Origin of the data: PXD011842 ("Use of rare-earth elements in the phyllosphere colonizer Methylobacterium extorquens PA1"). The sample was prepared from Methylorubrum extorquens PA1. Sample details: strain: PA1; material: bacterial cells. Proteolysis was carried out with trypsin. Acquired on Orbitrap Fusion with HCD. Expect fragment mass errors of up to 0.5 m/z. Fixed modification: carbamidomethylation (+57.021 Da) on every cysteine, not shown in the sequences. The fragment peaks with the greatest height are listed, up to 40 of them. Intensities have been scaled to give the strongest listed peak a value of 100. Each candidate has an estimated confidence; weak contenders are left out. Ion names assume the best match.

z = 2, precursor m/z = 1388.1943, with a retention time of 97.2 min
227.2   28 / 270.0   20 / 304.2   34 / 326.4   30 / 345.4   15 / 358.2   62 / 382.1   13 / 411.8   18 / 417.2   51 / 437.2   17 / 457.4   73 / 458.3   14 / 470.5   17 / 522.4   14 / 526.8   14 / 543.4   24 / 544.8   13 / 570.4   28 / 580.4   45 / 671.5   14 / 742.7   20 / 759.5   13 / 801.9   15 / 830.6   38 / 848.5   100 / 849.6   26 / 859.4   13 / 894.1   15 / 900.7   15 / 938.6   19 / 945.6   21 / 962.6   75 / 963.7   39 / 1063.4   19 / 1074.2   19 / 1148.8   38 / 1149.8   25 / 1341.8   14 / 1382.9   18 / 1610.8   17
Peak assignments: [(304.2, "y2 +ER"), (417.2, "y3 +L"), (580.4, "y4 +Y"), (848.5, "y7 +PGN"), (962.6, "y8 +N"), (1148.8, "y10 +SV"), (938.6, "y17^2+"), (227.2, "b2 +IL"), (358.2, "b3 +M"), (457.4, "b4 +V"), (570.4, "b5 +I"), (900.7, "b9"), (945.6, "y8-NH3"), (458.3, "b4 M+1"), (849.6, "y7 M+1"), (963.7, "y8 M+1"), (1149.8, "y10 M+1")]
Matches:
1. ILMVISDGAPVDDSTLSVNPGNYLER 90%
PTMs: none
Chemical formula: C120H195N31O42S
Error: -2.0 ppm
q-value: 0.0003
Stretches of unproven order: S6-A9, P10-L16, S17-V18, P20-N22, E25-R26